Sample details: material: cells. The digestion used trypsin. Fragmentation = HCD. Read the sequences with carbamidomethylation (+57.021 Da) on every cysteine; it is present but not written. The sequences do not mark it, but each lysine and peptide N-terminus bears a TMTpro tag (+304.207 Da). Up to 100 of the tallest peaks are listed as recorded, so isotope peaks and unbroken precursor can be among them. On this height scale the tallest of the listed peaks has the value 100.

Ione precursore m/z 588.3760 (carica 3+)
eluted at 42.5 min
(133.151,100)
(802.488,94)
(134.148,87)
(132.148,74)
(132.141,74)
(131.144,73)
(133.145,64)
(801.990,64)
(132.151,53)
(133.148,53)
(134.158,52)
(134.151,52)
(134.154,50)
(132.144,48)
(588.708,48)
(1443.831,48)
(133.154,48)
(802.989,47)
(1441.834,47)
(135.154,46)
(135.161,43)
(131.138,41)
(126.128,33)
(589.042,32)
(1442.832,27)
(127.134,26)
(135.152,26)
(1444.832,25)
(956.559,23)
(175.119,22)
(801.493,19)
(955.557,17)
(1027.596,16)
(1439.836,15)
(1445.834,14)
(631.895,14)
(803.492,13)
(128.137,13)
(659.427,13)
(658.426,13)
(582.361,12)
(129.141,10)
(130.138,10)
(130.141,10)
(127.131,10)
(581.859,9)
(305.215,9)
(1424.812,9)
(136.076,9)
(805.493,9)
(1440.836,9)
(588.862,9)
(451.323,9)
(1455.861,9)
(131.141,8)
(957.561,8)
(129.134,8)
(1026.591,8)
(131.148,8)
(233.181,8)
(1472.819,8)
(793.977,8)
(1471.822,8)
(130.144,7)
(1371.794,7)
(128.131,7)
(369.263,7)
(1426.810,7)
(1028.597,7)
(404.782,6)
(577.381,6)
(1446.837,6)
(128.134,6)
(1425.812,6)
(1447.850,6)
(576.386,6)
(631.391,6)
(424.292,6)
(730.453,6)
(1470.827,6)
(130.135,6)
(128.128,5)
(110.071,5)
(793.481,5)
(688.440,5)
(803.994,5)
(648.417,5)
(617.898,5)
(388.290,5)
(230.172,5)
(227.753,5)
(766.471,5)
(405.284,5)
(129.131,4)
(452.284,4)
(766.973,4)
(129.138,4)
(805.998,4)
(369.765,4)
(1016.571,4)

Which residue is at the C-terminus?
R = arginine.

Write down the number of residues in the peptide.
11 residues long.

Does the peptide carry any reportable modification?
Nope.

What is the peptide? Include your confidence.
KAPAEGVLTLR
Reliability: 99%

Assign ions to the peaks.
reporter ion at 133.15, reporter ion at 134.15, reporter ion at 132.15, reporter ion at 132.14, reporter ion at 131.14, reporter ion at 133.15, reporter ion at 132.15, reporter ion at 133.15, reporter ion at 134.16, reporter ion at 134.15, reporter ion at 134.15, reporter ion at 132.14, reporter ion at 133.15, reporter ion at 135.15, reporter ion at 135.16, reporter ion at 131.14, reporter ion at 126.13, reporter ion at 127.13, reporter ion at 135.15, y1 at 175.12, y9 at 955.56, reporter ion at 128.14, y6 at 658.43, prec-H2O³⁺ at 582.36, reporter ion at 129.14, reporter ion at 130.14, reporter ion at 130.14, reporter ion at 127.13, b6²⁺ at 581.86, cleaved tag at 305.22, reporter ion at 131.14, reporter ion at 129.13, y10 at 1026.59, reporter ion at 131.15, reporter ion at 130.14, reporter ion at 128.13, b1²⁺ at 369.26, b2²⁺ at 404.78, reporter ion at 128.13, b7²⁺ at 631.39, reporter ion at 130.14, reporter ion at 128.13, b2²⁺ isotope at 405.28, reporter ion at 129.13, reporter ion at 129.14, b1²⁺ isotope at 369.77

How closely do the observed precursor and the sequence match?
Theoretical m/z 588.3727; mass error +5.6 ppm.